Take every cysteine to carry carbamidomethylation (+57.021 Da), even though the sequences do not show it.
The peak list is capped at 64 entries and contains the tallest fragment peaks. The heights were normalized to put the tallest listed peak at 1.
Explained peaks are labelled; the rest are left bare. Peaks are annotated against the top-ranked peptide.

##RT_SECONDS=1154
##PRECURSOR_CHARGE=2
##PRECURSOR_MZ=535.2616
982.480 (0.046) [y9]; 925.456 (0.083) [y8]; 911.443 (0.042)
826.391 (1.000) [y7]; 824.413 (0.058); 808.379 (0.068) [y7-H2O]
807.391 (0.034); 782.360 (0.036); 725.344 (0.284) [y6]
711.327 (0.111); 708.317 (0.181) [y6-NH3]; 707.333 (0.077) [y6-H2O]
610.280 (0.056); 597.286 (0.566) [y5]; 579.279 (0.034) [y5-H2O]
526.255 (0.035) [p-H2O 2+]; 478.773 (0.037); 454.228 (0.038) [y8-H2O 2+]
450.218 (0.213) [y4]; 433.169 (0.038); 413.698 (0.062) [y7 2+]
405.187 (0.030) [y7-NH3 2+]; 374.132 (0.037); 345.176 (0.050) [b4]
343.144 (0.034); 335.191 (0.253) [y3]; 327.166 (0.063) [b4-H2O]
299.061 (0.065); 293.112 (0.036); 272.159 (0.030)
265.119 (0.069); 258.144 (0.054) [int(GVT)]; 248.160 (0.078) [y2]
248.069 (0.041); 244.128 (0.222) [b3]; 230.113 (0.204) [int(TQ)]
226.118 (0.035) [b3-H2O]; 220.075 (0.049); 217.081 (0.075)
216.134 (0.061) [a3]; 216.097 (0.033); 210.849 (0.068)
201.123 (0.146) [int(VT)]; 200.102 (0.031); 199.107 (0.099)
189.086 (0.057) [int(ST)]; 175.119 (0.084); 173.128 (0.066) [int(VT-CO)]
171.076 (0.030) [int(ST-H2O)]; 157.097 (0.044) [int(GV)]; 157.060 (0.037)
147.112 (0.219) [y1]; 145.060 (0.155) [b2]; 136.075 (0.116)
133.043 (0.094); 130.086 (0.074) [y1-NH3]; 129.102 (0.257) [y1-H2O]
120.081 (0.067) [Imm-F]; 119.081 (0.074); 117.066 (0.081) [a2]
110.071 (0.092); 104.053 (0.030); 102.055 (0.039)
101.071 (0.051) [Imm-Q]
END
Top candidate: SGVTQFDSTK
Estimated confidence: 0.99
Lower-ranked matches: none
Calculated mass: 1068.5088 Da
Error: -0.1 ppm
Matched intensity: 75%
Cleavages seen: 9 of 9
Source protein: Microtubule-associated protein futsch-like (LOC116298974, A0A6P8ICI1)
Protein positions: 126-135
Precursor neutral mass: 1068.509 Da
Order taken from the database: none

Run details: Sample source (organism): Actinia fragacea. Experimental condition: extract: SDT buffer protein extract, trypsin digest. Digested with trypsin. Spectra from Q Exactive HF, fragmentation method HCD.